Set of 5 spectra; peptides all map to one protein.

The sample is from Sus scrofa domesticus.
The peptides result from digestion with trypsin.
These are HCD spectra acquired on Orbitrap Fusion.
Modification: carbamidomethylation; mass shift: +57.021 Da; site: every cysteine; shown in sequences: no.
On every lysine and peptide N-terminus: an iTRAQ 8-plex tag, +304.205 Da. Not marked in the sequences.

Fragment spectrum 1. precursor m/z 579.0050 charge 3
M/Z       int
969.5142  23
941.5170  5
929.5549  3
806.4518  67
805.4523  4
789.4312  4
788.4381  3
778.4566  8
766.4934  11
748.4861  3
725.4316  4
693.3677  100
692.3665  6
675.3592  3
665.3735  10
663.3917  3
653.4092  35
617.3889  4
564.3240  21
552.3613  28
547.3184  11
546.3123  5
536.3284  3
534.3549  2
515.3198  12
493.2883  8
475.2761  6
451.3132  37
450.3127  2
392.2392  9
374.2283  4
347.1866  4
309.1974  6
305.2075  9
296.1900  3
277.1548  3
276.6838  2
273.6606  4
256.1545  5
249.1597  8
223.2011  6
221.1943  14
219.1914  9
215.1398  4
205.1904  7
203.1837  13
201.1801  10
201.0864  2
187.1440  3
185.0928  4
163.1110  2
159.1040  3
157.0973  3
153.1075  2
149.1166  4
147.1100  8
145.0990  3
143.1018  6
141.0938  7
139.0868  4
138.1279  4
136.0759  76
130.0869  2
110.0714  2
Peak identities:
m/z 136.0759: Imm-Y
m/z 201.0864: int(AE)
m/z 249.1597: int(LY-CO)
m/z 276.6838: y2++
m/z 277.1548: int(LY)
m/z 392.2392: b1
m/z 451.3132: y1
m/z 475.2761: b2-H2O
m/z 493.2883: b2
m/z 534.3549: y2-H2O
m/z 536.3284: a3
m/z 546.3123: b3-H2O
m/z 552.3613: y2
m/z 564.3240: b3
m/z 653.4092: y3
m/z 665.3735: a4
m/z 675.3592: b4-H2O
m/z 693.3677: b4
m/z 748.4861: y4-H2O
m/z 766.4934: y4
m/z 778.4566: a5
m/z 788.4381: b5-H2O
m/z 806.4518: b5
m/z 929.5549: y5
m/z 941.5170: a6
m/z 969.5142: b6
Putative peptide: STAELYLTTK [very high]

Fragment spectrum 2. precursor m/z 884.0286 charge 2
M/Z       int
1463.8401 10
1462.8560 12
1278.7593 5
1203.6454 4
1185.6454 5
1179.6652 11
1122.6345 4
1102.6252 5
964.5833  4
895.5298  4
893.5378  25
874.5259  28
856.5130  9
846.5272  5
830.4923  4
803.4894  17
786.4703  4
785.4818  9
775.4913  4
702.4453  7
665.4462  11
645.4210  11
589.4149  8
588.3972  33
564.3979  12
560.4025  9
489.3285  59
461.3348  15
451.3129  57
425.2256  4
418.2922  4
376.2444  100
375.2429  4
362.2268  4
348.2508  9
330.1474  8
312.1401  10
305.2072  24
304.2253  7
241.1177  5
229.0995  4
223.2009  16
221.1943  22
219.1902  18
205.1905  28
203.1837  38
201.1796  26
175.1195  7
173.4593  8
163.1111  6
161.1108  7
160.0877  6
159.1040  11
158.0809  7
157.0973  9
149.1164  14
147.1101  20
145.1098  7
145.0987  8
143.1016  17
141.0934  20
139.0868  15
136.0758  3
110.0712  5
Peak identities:
m/z 157.0973: int(VG)
m/z 229.0995: int(PM)
m/z 330.1474: int(PMT)
m/z 348.2508: a1
m/z 376.2444: b1
m/z 451.3129: y1
m/z 461.3348: a2
m/z 489.3285: b2
m/z 560.4025: a3
m/z 564.3979: y2
m/z 588.3972: b3
m/z 645.4210: b4
m/z 665.4462: y3
m/z 702.4453: b5
m/z 775.4913: a6
m/z 785.4818: b6-H2O
m/z 803.4894: b6
m/z 846.5272: a7
m/z 856.5130: b7-H2O
m/z 874.5259: b7
m/z 893.5378: y5
m/z 964.5833: y6
m/z 1102.6252: b9
m/z 1122.6345: y8
m/z 1179.6652: y9
m/z 1185.6454: b10-H2O
m/z 1203.6454: b10
m/z 1278.7593: y10
Putative peptide: ALVGGTAPMTIK [very high]

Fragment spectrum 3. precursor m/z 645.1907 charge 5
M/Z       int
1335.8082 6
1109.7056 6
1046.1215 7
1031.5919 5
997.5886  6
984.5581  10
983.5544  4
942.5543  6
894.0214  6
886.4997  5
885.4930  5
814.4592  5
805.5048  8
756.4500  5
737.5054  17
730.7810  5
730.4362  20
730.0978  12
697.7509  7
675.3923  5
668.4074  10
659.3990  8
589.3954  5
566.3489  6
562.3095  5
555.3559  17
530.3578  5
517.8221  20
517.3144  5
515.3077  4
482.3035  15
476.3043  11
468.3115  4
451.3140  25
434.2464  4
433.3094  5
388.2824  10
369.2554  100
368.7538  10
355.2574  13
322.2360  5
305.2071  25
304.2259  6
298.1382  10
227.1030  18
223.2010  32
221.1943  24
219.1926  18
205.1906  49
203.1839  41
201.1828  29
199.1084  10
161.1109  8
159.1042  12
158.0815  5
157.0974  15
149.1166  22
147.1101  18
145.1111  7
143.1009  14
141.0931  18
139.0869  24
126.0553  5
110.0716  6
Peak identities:
m/z 298.1382: int(PEA)
m/z 305.2071: whole tag
m/z 369.2554: b1++
m/z 451.3140: y1
m/z 482.3035: b3++
m/z 517.8221: b4++
m/z 555.3559: y4++
m/z 566.3489: b5++
m/z 659.3990: y6-H2O++
m/z 668.4074: y6++
m/z 697.7509: y10+++
m/z 730.0978: y11+++
m/z 730.4362: y11+++ isotope
m/z 737.5054: b1
m/z 756.4500: int(PPKE)
m/z 885.4930: int(PKEPE)
m/z 886.4997: int(PKEPE) isotope
m/z 997.5886: y9++
m/z 1046.1215: y10++
m/z 1109.7056: y4
m/z 1335.8082: y6
Putative peptide: KPEAPPPKEPEPEKK [very high]

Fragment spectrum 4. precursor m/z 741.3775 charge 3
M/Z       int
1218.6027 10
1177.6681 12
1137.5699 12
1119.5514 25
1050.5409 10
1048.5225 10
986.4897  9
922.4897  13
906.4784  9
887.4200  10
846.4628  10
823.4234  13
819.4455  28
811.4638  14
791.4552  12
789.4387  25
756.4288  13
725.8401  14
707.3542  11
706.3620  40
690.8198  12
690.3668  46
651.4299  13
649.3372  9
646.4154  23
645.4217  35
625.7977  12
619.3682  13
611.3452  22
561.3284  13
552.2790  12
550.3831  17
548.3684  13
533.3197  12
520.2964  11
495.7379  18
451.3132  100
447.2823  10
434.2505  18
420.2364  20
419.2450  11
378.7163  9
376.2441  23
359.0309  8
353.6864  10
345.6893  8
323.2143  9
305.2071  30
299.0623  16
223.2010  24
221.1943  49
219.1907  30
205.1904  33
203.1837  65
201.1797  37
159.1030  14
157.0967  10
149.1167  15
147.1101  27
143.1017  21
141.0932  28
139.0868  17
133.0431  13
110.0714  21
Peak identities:
m/z 133.0431: Imm-C(cam)
m/z 434.2505: b1
m/z 451.3132: y1
m/z 611.3452: y2
m/z 649.3372: b3
m/z 706.3620: b4
m/z 791.4552: a5
m/z 819.4455: b5
m/z 823.4234: y4-CH4SO
m/z 887.4200: y4
m/z 906.4784: b6
m/z 922.4897: y5-CH4SO
m/z 986.4897: y5
m/z 1050.5409: b8
m/z 1119.5514: b9-H2O
m/z 1137.5699: b9
Putative peptide: ETNGLSGSSVVM[Oxidation]ECK [very high]
Further peaks fit a co-eluting peptide: AANEVGSDTCVCTVK (3+, m/z 740.38): b2 447.2823, y2 550.3831, b3 561.3284, y3 651.4299, b4 690.3668, b5 789.4387, y4 811.4638

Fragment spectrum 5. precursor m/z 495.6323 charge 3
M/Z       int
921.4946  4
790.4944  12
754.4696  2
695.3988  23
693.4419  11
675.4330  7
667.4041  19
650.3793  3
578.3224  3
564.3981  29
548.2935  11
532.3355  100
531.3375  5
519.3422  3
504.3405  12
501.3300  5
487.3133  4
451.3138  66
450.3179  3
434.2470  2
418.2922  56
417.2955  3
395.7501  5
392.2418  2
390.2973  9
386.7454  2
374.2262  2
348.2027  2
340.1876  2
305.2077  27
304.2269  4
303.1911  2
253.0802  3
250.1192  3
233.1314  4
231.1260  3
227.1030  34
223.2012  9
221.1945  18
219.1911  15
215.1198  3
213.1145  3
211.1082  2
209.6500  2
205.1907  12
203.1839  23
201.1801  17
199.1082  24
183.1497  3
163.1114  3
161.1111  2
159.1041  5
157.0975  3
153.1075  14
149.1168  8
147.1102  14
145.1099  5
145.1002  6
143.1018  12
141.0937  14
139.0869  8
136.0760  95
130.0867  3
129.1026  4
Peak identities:
m/z 136.0760: Imm-Y
m/z 199.1082: int(PE-CO)
m/z 227.1030: int(PE)
m/z 340.1876: int(PEI)
m/z 386.7454: y4-H2O++
m/z 390.2973: a1
m/z 395.7501: y4++
m/z 418.2922: b1
m/z 451.3138: y1
m/z 504.3405: a2
m/z 532.3355: b2
m/z 564.3981: y2
m/z 667.4041: a3
m/z 675.4330: y3-H2O
m/z 693.4419: y3
m/z 695.3988: b3
m/z 790.4944: y4
m/z 921.4946: b5
Putative peptide: INYPEIK [very high]

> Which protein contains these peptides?
Titin (A0A480SN35).